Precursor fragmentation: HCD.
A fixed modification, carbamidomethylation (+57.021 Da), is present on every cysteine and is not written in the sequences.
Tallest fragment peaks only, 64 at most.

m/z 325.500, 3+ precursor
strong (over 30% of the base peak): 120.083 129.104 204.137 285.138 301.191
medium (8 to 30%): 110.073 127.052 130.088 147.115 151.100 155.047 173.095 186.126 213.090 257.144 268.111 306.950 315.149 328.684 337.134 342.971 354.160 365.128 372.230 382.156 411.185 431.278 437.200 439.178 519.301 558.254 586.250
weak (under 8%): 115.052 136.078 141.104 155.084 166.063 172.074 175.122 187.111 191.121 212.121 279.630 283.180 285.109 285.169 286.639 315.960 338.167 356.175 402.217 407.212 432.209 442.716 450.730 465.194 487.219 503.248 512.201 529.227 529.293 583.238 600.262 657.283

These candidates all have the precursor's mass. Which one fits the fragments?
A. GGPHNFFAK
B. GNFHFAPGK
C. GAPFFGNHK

(B)
Tally of matched b and y ions: 2 for A, 9 for B and 1 for C.

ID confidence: 0.99
What each peak is:
301.191 → y3
120.083 → imm. F
204.137 → y2
129.104 → y1-H2O
285.138 → internal FH
110.073 → imm. H
147.115 → y1
519.301 → y5
151.100 → y3 2+
328.684 → y6 2+
130.088 → y1-NH3
439.178 → b4-NH3
372.230 → y4
586.250 → b5-NH3
257.144 → internal FH-CO
155.047 → b2-NH3
186.126 → y2-H2O
402.217 → y7 2+
432.209 → internal FHF
283.180 → y3-H2O
172.074 → b2
155.084 → internal PG
356.175 → internal HFA
450.730 → y8-NH3 2+
657.283 → b6-NH3
187.111 → y2-NH3
503.248 → internal FHFA